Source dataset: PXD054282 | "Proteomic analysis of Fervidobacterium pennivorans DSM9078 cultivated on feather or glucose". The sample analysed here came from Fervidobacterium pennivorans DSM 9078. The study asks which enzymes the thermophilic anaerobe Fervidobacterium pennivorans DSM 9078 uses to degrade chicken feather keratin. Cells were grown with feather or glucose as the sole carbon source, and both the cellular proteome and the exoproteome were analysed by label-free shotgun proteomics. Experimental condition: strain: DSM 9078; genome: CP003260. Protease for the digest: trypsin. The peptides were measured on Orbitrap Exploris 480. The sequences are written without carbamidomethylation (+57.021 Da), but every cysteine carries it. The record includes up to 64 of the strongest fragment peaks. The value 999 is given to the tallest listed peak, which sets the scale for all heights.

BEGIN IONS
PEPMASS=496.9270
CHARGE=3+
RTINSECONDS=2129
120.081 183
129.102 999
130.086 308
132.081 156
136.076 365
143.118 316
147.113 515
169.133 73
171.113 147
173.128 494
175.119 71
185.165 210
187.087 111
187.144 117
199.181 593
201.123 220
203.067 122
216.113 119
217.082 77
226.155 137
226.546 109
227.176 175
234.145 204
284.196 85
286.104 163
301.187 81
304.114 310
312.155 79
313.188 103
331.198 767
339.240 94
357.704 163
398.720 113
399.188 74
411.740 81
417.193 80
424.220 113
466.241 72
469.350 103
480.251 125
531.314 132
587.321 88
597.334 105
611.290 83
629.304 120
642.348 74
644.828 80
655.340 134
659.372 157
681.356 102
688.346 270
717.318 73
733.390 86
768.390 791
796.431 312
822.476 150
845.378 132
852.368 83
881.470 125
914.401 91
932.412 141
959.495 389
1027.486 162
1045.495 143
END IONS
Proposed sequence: ISDTIYHQSLPSK
P(correct): 99%
Not ruled out: none
PTMs: none; Precursor mass error: -1.9 ppm; Bond coverage: 11 of 12; Source protein: Ribose-phosphate pyrophosphokinase (prs, H9UBV1); Cleavage: one end was not made by the enzyme
Fragment assignments: 129.102 is y(1)-H2O, 331.198 is y(3), 147.113 is y(1), 173.128 is a(2), 959.495 is y(8), 136.076 is imm(Y), 796.431 is y(7), 304.114 is SDT internal, 130.086 is y(1)-NH3, 688.346 is y(12)(2+), 201.123 is b(2), 234.145 is y(2), 286.104 is SDT-H2O internal, 1027.486 is b(9)-H2O, 659.372 is y(6), 1045.495 is b(9), 531.314 is y(5), 480.251 is y(8)(2+), 203.067 is SD internal, 398.720 is y(7)(2+), 313.188 is y(3)-H2O, 587.321 is y(10)(2+), 644.828 is y(11)(2+), 217.082 is DT internal, 642.348 is y(6)-NH3, 399.188 is b(4)-H2O, 466.241 is HQSL internal